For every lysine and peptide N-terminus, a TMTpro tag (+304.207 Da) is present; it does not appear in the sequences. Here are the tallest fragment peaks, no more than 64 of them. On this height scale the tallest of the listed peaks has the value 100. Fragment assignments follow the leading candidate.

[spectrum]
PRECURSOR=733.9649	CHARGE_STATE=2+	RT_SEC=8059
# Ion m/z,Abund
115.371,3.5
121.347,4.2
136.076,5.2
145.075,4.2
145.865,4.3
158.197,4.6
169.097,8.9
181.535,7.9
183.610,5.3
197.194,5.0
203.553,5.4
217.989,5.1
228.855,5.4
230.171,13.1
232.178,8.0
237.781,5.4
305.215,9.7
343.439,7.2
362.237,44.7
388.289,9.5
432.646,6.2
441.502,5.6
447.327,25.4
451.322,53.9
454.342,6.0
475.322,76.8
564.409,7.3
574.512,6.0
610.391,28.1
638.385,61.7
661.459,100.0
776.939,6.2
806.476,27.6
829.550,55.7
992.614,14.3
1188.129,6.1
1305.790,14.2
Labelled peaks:
m/z 136.076: imm(Y)
m/z 169.097: int PA
m/z 305.215: cleaved tag
m/z 362.237: b1
m/z 447.327: a2
m/z 451.322: y1
m/z 475.322: b2
m/z 564.409: y2
m/z 610.391: a3
m/z 638.385: b3
m/z 661.459: y3
m/z 806.476: b5
m/z 829.550: y5
m/z 992.614: y6
Sequence: GLYPAPLK [high, 99%]
Molecular formula: C58[13C]14H117N11[15N]4O16
Theoretical neutral mass: 1465.9154 Da
Precursor mass error: -0.1 ppm
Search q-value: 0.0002
Organism: Mus musculus
Precursor neutral mass: 1465.915 Da

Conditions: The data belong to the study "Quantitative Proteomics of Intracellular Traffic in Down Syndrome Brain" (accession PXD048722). Taxonomy: Mus musculus. The study asks whether chronic fluoxetine treatment in young adulthood changes the synaptic proteome of the cerebral cortex in the Ts65Dn Down syndrome mouse model compared with euploid littermates. Male trisomic and euploid mice received fluoxetine or water from 28 to 88 days of age (4 per group), and synaptic fractions were compared by multiplexed quantitative proteomics. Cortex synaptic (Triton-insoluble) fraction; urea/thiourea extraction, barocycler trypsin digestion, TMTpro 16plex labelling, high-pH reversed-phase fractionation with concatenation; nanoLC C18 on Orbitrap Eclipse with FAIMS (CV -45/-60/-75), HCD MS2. Experimental condition: strain: Ts65Dn x B6C3F1 offspring; material: cerebral cortex synaptic fraction; extract: Triton-insoluble synaptic fraction. The protease here was trypsin.